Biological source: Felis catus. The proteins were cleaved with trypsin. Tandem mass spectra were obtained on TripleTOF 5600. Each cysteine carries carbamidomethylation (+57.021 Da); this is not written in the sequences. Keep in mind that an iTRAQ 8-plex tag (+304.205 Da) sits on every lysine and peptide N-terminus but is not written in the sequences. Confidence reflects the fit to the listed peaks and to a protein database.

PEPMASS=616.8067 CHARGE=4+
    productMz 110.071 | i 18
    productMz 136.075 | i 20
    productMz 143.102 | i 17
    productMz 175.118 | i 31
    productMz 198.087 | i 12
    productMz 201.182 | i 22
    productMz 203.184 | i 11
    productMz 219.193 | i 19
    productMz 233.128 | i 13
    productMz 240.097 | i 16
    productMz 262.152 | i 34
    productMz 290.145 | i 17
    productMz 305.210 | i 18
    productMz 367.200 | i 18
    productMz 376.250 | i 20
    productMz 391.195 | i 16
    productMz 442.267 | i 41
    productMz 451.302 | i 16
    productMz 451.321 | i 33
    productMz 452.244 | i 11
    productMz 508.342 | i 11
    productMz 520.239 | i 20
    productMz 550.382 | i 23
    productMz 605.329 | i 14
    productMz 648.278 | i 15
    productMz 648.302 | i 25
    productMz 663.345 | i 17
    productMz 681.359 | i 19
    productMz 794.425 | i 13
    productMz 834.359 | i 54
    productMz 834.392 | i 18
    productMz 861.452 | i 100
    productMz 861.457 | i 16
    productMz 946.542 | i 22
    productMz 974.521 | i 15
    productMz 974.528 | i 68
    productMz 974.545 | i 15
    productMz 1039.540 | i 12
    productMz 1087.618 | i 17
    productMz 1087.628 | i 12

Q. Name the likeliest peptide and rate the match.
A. {"HYQQLLQSAEQGEQEESR": "99%"}

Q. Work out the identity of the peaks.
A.
  861.452 b4
  974.528 b5
  834.359 y7
  442.267 b1
  262.152 y2
  175.118 y1
  648.302 y5
  946.542 a5
  136.075 Imm-Y
  520.239 y4
  367.200 b3²⁺
  305.210 cleaved tag
  110.071 Imm-H
  1087.618 b6
  391.195 y3
  605.329 b2